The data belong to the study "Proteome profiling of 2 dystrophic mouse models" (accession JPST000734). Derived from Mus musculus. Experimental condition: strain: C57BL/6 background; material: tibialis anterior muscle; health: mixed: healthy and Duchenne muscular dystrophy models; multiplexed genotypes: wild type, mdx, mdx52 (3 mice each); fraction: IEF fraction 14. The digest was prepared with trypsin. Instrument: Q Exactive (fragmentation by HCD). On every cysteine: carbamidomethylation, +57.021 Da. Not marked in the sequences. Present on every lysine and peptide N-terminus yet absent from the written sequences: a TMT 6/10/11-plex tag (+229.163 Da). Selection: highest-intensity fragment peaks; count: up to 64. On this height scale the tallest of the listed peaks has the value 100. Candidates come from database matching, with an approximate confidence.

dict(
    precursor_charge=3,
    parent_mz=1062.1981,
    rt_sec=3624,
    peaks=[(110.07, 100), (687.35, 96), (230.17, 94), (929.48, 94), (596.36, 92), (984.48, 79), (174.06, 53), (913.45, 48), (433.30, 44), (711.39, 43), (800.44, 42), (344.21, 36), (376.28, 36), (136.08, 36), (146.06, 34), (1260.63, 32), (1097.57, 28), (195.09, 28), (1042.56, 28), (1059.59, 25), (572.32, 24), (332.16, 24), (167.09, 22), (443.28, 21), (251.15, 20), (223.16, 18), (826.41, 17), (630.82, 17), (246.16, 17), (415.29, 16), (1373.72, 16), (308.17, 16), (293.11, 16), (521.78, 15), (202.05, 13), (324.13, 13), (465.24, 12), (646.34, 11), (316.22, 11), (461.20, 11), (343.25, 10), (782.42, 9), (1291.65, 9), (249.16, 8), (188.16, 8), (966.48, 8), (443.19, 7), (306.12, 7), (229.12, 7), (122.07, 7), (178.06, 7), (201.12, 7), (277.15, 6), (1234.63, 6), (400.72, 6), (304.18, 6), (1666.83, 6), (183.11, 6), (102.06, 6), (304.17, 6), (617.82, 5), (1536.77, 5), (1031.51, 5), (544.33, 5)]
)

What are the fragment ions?
376.28 [y1 +K] | 433.30 [y2 +G] | 596.36 [y3 +Y] | 711.39 [y4 +D] | 826.41 [y5 +D] | 913.45 [y6 +S] | 984.48 [y7 +A] | 1097.57 [y8 +L] | 1234.63 [y9 +H] | 617.82 [y9^2] | 1291.65 [y10 +G] | 344.21 [b1 +N] | 443.28 [b2 +V] | 572.32 [b3 +E] | 687.35 [b4 +D] | 800.44 [b5 +I] | 929.48 [b6 +E] | 1042.56 [b7 +L] | 1260.63 [b8 +W[Dioxidation]] | 1373.72 [b9 +L] | 1536.77 [b10 +Y] | 966.48 [y7-H2O] | 782.42 [b5-H2O] | 316.22 [a1] | 415.29 [a2] | 544.33 [a3] | 167.09 [int GH-CO] | 195.09 [int GH] | 201.12 [int VE-CO] | 223.16 [int HL-CO] | 229.12 [int VE] | 249.16 [int LY-CO] | 251.15 [int HL] | 277.15 [int LY] | 293.11 [int YE] | 304.17 [int LW[Dioxidation]-CO] | 306.12 [int EGH-H2O] | 308.17 [int GHL] | 324.13 [int EGH] | 332.16 [int LW[Dioxidation]] | 443.19 [int ELW[Dioxidation]-H2O] | 461.20 [int ELW[Dioxidation]] | 102.06 [E immonium] | 110.07 [H immonium] | 136.08 [Y immonium] | 230.17 [intact tag]

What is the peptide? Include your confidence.
NVEDIELW[Dioxidation]LYEVEGHLASDDYGK
Match confidence: good
Other candidates: n/a

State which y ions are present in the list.
y1, y2, y3, y4, y5, y6, y7, y8, y9 and y10.

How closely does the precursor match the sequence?
A theoretical m/z of 1062.1957 puts the error at +2.2 ppm.